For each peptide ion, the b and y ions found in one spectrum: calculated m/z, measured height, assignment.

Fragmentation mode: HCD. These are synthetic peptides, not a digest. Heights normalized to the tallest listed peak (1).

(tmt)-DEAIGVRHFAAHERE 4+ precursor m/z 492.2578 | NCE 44
peak 148.060 / 0.15 y1; peak 217.106 / 0.05 y3++; peak 285.635 / 0.23 y4++; peak 287.140 / 0.09 y7+++; peak 304.162 / 0.33 y2;
peak 321.154 / 0.04 y5++; peak 345.197 / 0.83 b1; peak 433.204 / 0.26 y3; peak 474.240 / 1.00 b2; peak 485.780 / 0.71 b7++;
peak 545.277 / 0.60 b3; peak 554.309 / 0.26 b8++; peak 570.263 / 0.27 y4; peak 627.843 / 0.09 b9++; peak 641.300 / 0.19 y5;
peak 654.831 / 0.13 y11++; peak 658.361 / 0.10 b4; peak 663.362 / 0.09 b10++; peak 712.337 / 0.15 y6; peak 715.382 / 0.15 b5;
peak 814.451 / 0.08 b6; peak 859.406 / 0.06 y7; peak 970.552 / 0.04 b7; peak 996.465 / 0.03 y8

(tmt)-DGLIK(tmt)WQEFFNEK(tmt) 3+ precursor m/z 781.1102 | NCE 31
peak 345.197 / 0.27 b1; peak 376.276 / 1.00 y1; peak 493.326 / 0.40 b5++; peak 505.318 / 0.29 y2; peak 515.303 / 0.16 b3;
peak 586.366 / 0.31 b6++; peak 619.361 / 0.43 y3; peak 628.387 / 0.25 b4; peak 650.395 / 0.41 b7++; peak 714.916 / 0.98 b8++;
peak 766.430 / 0.48 y4; peak 788.450 / 0.44 b9++; peak 857.472 / 0.39 y9++; peak 861.985 / 0.37 b10++; peak 913.498 / 0.67 y5;
peak 914.014 / 0.18 y10++; peak 919.006 / 0.23 b11++; peak 983.527 / 0.29 b12++; peak 999.067 / 0.36 y12++; peak 1042.541 / 0.30 y6;
peak 1356.679 / 0.16 y8

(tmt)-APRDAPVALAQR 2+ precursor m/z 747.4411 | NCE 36
peak 175.119 / 0.88 y1; peak 301.207 / 0.53 b1; peak 303.178 / 0.08 y2; peak 374.215 / 0.08 y3; peak 398.260 / 0.01 b2;
peak 419.243 / 0.01 b6++; peak 468.777 / 0.07 b7++; peak 487.299 / 0.04 y4; peak 504.295 / 0.26 b8++; peak 548.815 / 0.01 y10++;
peak 554.361 / 0.12 b3; peak 558.336 / 0.05 y5; peak 560.837 / 0.40 b9++; peak 596.356 / 0.40 b10++; peak 597.341 / 0.43 y11++;
peak 657.404 / 0.01 y6; peak 660.385 / 0.39 b11++; peak 669.388 / 0.98 b4; peak 740.425 / 0.09 b5; peak 754.457 / 0.22 y7;
peak 825.494 / 1.00 y8; peak 936.546 / 0.07 b7; peak 940.521 / 0.27 y9; peak 1007.584 / 0.18 b8; peak 1120.668 / 0.17 b9;
peak 1191.705 / 0.23 b10; peak 1193.675 / 0.06 y11; peak 1319.763 / 0.49 b11

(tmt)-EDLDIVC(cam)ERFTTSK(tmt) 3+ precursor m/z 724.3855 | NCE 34
peak 359.213 / 0.17 b1; peak 376.276 / 0.24 y1; peak 463.308 / 0.21 y2; peak 474.240 / 0.63 b2; peak 484.790 / 0.29 y6++;
peak 549.311 / 0.08 y7++; peak 564.355 / 0.26 y3; peak 587.324 / 0.12 b3; peak 629.327 / 0.06 y8++; peak 665.403 / 0.27 y4;
peak 678.861 / 0.07 y9++; peak 680.342 / 0.17 b9++; peak 702.351 / 1.00 b4; peak 735.403 / 0.81 y10++; peak 792.916 / 0.05 y11++;
peak 812.472 / 0.30 y5; peak 815.435 / 0.30 b5; peak 849.458 / 0.25 y12++; peak 906.972 / 0.12 y13++; peak 914.503 / 0.27 b6

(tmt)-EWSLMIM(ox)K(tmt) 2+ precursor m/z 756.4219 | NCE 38
peak 359.213 / 1.00 b1; peak 376.276 / 0.43 y1; peak 523.311 / 0.09 y2; peak 545.292 / 0.33 b2; peak 632.324 / 0.44 b3;
peak 636.395 / 0.05 y3; peak 745.408 / 0.45 b4; peak 767.436 / 0.03 y4; peak 876.449 / 0.42 b5; peak 880.520 / 0.02 y5;
peak 967.552 / 0.02 y6; peak 989.533 / 0.18 b6; peak 1153.631 / 0.02 y7

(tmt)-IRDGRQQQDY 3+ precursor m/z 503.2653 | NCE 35
peak 182.081 / 1.00 y1; peak 250.181 / 0.21 b2++; peak 297.108 / 0.38 y2; peak 307.695 / 0.50 b3++; peak 343.254 / 0.12 b1;
peak 414.256 / 0.33 b5++; peak 478.285 / 0.58 b6++; peak 542.315 / 0.50 b7++; peak 606.344 / 0.08 b8++; peak 663.857 / 0.17 b9++;
peak 894.406 / 0.12 y7

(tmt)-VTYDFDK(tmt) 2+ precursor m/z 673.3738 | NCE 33
peak 329.239 / 0.63 b1; peak 376.276 / 1.00 y1; peak 430.286 / 0.22 b2; peak 491.303 / 0.10 y2; peak 593.350 / 0.10 b3;
peak 638.371 / 0.57 y3; peak 708.377 / 0.58 b4; peak 753.398 / 0.17 y4; peak 855.445 / 0.04 b5; peak 916.461 / 0.14 y5;
peak 970.472 / 0.35 b6; peak 1017.509 / 0.37 y6

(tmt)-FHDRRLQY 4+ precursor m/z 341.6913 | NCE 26
peak 182.081 / 0.41 y1; peak 257.652 / 0.15 b2++; peak 314.514 / 0.41 b5+++; peak 315.166 / 0.10 b3++; peak 352.208 / 0.21 b6+++;
peak 368.217 / 0.13 y5++; peak 377.239 / 0.44 b1; peak 394.895 / 1.00 b7+++; peak 425.730 / 0.46 y6++; peak 471.267 / 0.15 b5++;
peak 494.260 / 0.21 y7++; peak 527.809 / 0.25 b6++; peak 629.324 / 0.23 b3

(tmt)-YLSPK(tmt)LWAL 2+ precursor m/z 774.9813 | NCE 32
peak 389.218 / 0.01 y3; peak 393.234 / 0.45 b1; peak 506.318 / 0.34 b2; peak 524.334 / 0.28 b5++; peak 580.876 / 0.67 b6++;
peak 593.350 / 0.35 b3; peak 673.915 / 1.00 b7++; peak 709.434 / 0.98 b8++; peak 859.560 / 0.03 y5; peak 956.613 / 0.27 y6;
peak 1043.645 / 0.20 y7; peak 1047.660 / 0.02 b5; peak 1156.729 / 0.17 y8; peak 1160.744 / 0.02 b6

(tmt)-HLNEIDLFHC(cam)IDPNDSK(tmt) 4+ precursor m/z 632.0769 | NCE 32
peak 232.158 / 0.04 y2++; peak 240.660 / 0.02 b2++; peak 289.671 / 0.02 y3++; peak 297.682 / 0.39 b3++; peak 362.203 / 0.77 b4++;
peak 367.229 / 0.26 b1; peak 376.276 / 0.65 y1; peak 395.219 / 0.37 y5++; peak 418.745 / 0.09 b5++; peak 450.245 / 0.03 b9+++;
peak 452.732 / 0.01 y6++; peak 463.308 / 0.80 y2; peak 476.258 / 0.36 b6++; peak 480.313 / 0.16 b2; peak 503.589 / 0.10 b10+++;
peak 532.801 / 0.10 b7++; peak 578.335 / 0.65 y3; peak 579.626 / 0.17 b12+++; peak 594.356 / 0.10 b3; peak 606.335 / 0.03 b8++;
peak 657.819 / 0.03 y9++; peak 674.864 / 0.19 b9++; peak 688.333 / 0.01 b15+++; peak 692.378 / 0.22 y4; peak 723.399 / 0.31 b4;
peak 731.353 / 0.02 y10++; peak 754.880 / 0.21 b10++; peak 787.895 / 0.01 y11++; peak 789.430 / 0.22 y5; peak 811.422 / 0.09 b11++;
peak 868.935 / 1.00 b12++; peak 901.951 / 0.01 y13++; peak 904.457 / 0.04 y6; peak 917.461 / 0.02 b13++; peak 951.510 / 0.14 b6;
peak 966.472 / 0.01 y14++; peak 974.483 / 0.03 b14++; peak 1017.541 / 0.02 y7; peak 1023.494 / 0.01 y15++; peak 1031.996 / 0.01 b15++;
peak 1064.594 / 0.08 b7; peak 1177.572 / 0.02 y8; peak 1211.662 / 0.13 b8; peak 1348.721 / 0.01 b9

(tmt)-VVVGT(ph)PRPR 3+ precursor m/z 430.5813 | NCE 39
peak 175.119 / 0.26 y1; peak 214.640 / 0.02 y3++; peak 263.166 / 1.00 y4++; peak 272.172 / 0.22 y2; peak 329.239 / 0.30 b1;
peak 428.307 / 0.46 b2; peak 525.326 / 0.04 y4; peak 527.375 / 0.12 b3; peak 584.397 / 0.08 b4

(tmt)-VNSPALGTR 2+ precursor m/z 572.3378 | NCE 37
peak 175.119 / 1.00 y1; peak 276.167 / 0.05 y2; peak 329.239 / 0.47 b1; peak 333.188 / 0.09 y3; peak 443.282 / 0.31 b2;
peak 446.272 / 0.09 y4; peak 517.309 / 0.04 y5; peak 530.314 / 0.46 b3; peak 614.362 / 0.37 y6; peak 627.366 / 0.03 b4;
peak 698.403 / 0.98 b5; peak 701.394 / 0.24 y7; peak 811.488 / 0.41 b6; peak 815.437 / 0.83 y8; peak 868.509 / 0.28 b7